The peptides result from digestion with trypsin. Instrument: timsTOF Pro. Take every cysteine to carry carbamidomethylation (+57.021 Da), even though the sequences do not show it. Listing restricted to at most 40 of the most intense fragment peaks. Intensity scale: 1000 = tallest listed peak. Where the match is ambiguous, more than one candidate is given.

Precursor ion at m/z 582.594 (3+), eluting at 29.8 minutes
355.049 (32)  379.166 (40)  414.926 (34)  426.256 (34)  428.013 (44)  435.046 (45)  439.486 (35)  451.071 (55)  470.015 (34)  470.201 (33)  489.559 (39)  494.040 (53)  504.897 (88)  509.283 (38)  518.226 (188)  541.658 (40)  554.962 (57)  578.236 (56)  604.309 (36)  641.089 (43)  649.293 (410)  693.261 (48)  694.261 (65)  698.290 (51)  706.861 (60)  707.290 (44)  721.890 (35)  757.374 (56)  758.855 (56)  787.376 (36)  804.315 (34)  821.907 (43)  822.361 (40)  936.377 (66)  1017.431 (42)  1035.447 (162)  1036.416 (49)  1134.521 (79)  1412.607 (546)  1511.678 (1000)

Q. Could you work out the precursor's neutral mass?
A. 1744.760 Da, i.e. (m/z − 1.00728) × 3.

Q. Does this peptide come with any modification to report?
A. Negative.

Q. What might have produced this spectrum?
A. SFVDYVVDKDECNR
ID confidence: 0.99

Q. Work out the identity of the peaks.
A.
y4	578.236
y5	693.261
y7	936.377
y8	1035.447
y8++	518.226
y9	1134.521
y11	1412.607
y12	1511.678
b11++	649.293
y6-NH3	804.315
y8-H2O	1017.431
y11-NH3++	698.290

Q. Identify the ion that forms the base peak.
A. At m/z 1511.678 the ion is y12, which denotes the last 12 residues (VDYVVDKDECNR), charge 1+.

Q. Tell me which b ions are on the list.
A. b11.

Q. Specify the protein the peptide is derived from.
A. acetyl-CoA C-acyltransferase (CCNA_03575, A0A0H3CFB3), residues 210 to 223.

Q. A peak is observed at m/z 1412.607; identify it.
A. Peak m/z 1412.607 -> y11: the last 11 residues (DYVVDKDECNR), charge 1+.